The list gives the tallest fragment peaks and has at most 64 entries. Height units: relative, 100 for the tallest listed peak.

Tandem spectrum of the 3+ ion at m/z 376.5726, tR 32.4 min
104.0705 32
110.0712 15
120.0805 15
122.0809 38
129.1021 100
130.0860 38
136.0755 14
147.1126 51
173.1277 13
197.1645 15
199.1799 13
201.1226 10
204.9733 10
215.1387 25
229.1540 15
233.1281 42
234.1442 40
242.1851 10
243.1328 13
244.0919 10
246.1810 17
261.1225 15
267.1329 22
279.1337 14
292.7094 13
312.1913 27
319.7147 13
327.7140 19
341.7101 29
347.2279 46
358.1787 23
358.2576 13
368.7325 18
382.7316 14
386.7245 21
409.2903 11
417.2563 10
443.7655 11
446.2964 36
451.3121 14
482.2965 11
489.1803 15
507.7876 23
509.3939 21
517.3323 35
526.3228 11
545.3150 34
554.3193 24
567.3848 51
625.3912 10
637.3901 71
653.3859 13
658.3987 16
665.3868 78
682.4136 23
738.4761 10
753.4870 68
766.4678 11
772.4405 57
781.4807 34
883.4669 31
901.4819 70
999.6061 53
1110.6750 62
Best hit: KLRFHVLSK
P(correct): 98%
Modified residues: none
Molecular formula: C53H90N16O11
Theoretical neutral mass: 1126.6975 Da
Error: -1.4 ppm
Matched intensity: 42%
Bonds covered: 6 of 8
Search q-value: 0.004
Protein: Protein AATF (AATF, Q9NY61)
Protein positions: 514-522
Neutral mass: 1126.696 Da
Residues the ladder does not order: R3-H5
Peak assignments:
104.0705 32 ?
110.0712 15 imm(H)
120.0805 15 imm(F)
122.0809 38 ?
129.1021 100 y1-H2O
130.0860 38 y1-NH3
136.0755 14 ?
147.1126 51 y1
173.1277 13 ?
197.1645 15 ?
199.1799 13 ?
201.1226 10 ?
204.9733 10 ?
215.1387 25 y4-NH3 2+
229.1540 15 ?
233.1281 42 ?
234.1442 40 y2
242.1851 10 b2
243.1328 13 ?
244.0919 10 ?
246.1810 17 ?
261.1225 15 ?
267.1329 22 ?
279.1337 14 ?
292.7094 13 ?
312.1913 27 ?
319.7147 13 ?
327.7140 19 ?
341.7101 29 b5 2+
347.2279 46 y3
358.1787 23 ?
358.2576 13 ?
368.7325 18 ?
382.7316 14 b6-NH3 2+
386.7245 21 ?
409.2903 11 ?
417.2563 10 internal LRF
443.7655 11 y7 2+
446.2964 36 y4
451.3121 14 ?
482.2965 11 b8-H2O 2+
489.1803 15 ?
507.7876 23 ?
509.3939 21 ?
517.3323 35 ?
526.3228 11 ?
545.3150 34 ?
554.3193 24 internal LRFH
567.3848 51 ?
625.3912 10 ?
637.3901 71 ?
653.3859 13 ?
658.3987 16 ?
665.3868 78 b5-NH3
682.4136 23 b5
738.4761 10 ?
753.4870 68 a6
766.4678 11 ?
772.4405 57 ?
781.4807 34 b6
883.4669 31 ?
901.4819 70 ?
999.6061 53 y8
1110.6750 62 ?

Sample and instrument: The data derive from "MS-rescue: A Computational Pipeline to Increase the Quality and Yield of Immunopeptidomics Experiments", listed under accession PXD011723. The sample comes from Homo sapiens. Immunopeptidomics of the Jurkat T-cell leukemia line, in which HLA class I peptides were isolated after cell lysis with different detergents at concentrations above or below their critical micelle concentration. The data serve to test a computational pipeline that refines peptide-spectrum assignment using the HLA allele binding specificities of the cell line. The analysis was done without digesting the sample with a protease. Note that the instrument was Orbitrap Fusion Lumos.